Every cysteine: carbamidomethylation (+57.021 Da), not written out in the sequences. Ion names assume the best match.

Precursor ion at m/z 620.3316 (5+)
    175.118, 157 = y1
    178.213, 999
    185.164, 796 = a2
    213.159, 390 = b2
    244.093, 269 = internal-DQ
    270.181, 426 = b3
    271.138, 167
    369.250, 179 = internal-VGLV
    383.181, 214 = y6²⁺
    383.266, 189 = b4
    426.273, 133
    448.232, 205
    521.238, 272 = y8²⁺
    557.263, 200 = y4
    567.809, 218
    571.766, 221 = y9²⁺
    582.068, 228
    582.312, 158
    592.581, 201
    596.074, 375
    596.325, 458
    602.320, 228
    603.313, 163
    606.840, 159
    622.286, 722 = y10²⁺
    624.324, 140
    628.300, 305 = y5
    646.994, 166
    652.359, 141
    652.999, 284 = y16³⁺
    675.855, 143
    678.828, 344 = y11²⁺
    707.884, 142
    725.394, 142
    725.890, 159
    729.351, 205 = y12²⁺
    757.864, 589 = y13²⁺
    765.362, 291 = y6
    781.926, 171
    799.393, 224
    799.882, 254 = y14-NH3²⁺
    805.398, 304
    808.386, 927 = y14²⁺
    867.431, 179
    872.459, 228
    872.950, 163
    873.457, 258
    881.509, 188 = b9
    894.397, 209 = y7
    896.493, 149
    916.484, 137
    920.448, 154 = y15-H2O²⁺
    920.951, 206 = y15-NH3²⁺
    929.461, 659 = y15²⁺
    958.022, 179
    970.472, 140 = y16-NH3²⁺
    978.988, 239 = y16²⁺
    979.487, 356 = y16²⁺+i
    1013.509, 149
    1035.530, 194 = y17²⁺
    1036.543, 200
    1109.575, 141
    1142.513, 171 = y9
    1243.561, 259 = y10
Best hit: IVGLVGVDQFLVK[GG]TGTITTFEHAHNMR [confident, 99%]
Calculated mass: 3096.6179 Da
Bond coverage: 19 of 26
Source protein: Elongation factor 2 (EEF2, P13639)
Location: 469-495
Stretches of unproven order: I1-V2, V5-Q9, H24-M26

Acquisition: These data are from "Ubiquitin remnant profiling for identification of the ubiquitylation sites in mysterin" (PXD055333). The sample was taken from Homo sapiens. Sample conditions: strain: HEK293T; material: cells; genotype: mysterin RING finger mutant (H4014N) overexpression; extract: K-ε-GG ubiquitin remnant peptide enrichment. Protease: trypsin. The fragmentation method was HCD, and the measurements were made on Orbitrap Fusion Lumos.